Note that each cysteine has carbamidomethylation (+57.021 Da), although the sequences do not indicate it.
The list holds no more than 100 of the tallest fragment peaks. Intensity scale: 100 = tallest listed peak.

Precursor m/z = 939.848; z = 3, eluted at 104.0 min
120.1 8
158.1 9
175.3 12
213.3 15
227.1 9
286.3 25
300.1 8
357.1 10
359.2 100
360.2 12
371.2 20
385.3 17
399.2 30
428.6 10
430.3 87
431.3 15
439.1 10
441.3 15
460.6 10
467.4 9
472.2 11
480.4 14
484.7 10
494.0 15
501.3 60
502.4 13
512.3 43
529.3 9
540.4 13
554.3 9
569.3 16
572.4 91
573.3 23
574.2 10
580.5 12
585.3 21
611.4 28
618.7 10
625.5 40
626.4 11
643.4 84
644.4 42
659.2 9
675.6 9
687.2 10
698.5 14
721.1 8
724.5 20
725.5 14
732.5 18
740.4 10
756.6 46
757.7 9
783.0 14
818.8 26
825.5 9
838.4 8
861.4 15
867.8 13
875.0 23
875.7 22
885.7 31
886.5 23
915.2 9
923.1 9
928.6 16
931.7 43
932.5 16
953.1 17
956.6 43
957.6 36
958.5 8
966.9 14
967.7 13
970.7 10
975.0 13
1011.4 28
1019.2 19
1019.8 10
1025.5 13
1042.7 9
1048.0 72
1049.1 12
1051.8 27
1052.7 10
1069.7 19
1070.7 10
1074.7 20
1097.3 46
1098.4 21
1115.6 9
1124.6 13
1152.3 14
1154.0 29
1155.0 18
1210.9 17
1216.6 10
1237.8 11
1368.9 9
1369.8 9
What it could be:
#1 ADVILIVGNRPWDGELIAEIAAAAPSR, probability 0.99
Share of listed intensity explained: 57%
Cleavages seen: 19 of 26
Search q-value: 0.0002
Protein match: Tungsten-containing formylmethanofuran dehydrogenase, subunit B (Mext_1827, A0ABF7PFG9)
Measured neutral mass: 2816.522 Da
Interpreted peaks:
m/z 175.3: y1
m/z 286.3: b3
m/z 359.2: y3
m/z 360.2: y3 iso1
m/z 399.2: b4
m/z 430.3: y4
m/z 431.3: y4 iso1
m/z 501.3: y5
m/z 502.4: y5 iso1
m/z 512.3: b5
m/z 572.4: y6
m/z 573.3: y6 iso1
m/z 625.5: b6
m/z 626.4: b6 iso1
m/z 643.4: y7
m/z 644.4: y7 iso1
m/z 724.5: b7
m/z 756.6: y8
m/z 757.7: y8 iso1
m/z 818.8: b15(2+)
m/z 875.0: b16(2+) or y17-18(2+)
m/z 885.7: y9
m/z 931.7: b17(2+)
m/z 956.6: y10
m/z 1019.2: y19(2+)
m/z 1048.0: y20(2+)
m/z 1051.8: b10
m/z 1052.7: b10 iso1
m/z 1069.7: y11
m/z 1070.7: y11 iso1
m/z 1097.3: y21(2+)
m/z 1154.0: y22(2+)
m/z 1368.9: y14
m/z 1369.8: y14 iso1

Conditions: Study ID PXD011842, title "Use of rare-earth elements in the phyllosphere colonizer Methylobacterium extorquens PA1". Organism: Methylorubrum extorquens PA1. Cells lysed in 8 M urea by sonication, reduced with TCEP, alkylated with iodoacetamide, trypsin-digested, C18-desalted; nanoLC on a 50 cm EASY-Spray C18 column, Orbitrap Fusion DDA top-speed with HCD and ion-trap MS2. The sample: strain: PA1; material: bacterial cells. The protein sample was treated with trypsin for digestion. Fragmentation was carried out by HCD, with Orbitrap Fusion as the instrument. Fragment masses are of low resolution, good to about 0.5 m/z.